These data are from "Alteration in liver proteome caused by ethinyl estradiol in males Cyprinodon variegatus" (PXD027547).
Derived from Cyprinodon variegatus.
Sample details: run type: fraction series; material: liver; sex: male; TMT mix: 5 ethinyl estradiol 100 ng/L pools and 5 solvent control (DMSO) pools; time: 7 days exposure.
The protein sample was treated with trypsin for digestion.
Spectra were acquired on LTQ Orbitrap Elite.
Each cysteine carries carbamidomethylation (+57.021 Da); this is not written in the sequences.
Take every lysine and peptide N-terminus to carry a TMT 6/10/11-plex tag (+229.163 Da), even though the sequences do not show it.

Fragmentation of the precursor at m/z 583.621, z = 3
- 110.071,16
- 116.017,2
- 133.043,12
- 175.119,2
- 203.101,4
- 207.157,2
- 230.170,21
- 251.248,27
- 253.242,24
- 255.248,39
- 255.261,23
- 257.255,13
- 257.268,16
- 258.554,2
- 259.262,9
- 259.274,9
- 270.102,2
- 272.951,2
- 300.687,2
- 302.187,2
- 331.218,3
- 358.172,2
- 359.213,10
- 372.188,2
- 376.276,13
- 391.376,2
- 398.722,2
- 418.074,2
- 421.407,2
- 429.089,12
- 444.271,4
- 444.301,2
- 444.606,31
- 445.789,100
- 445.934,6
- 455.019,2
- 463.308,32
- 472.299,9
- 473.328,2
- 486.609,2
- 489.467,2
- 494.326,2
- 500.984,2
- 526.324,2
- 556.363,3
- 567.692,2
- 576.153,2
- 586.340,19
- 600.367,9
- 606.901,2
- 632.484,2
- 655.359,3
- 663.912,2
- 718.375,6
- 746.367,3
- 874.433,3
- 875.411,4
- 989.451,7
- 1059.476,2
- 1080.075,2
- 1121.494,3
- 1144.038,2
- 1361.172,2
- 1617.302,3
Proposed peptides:
  ELNCENCHSK	0.99
Mods: only the fixed ones; Molecular formula: C65[13C]8H119N19[15N]2O24S2; Explained intensity: 31%; Protein match: Nucleoporin NUP42 (A0A3Q2D6V1); Position in protein: 493-502; Taxon: Cyprinodon variegatus; Neutral mass: 1747.841 Da; Order not shown by the fragments: none
Ion assignments: 110.071 = immonium H; 133.043 = immonium C(cam); 230.170 = whole tag; 300.687 = y3²⁺; 331.218 = a1; 359.213 = b1; 372.188 = y4-NH3²⁺; 376.276 = y1; 444.301 = a2; 463.308 = y2; 472.299 = b2; 586.340 = b3; 600.367 = y3; 718.375 = a4; 746.367 = b4; 874.433 = y5; 875.411 = b5; 989.451 = b6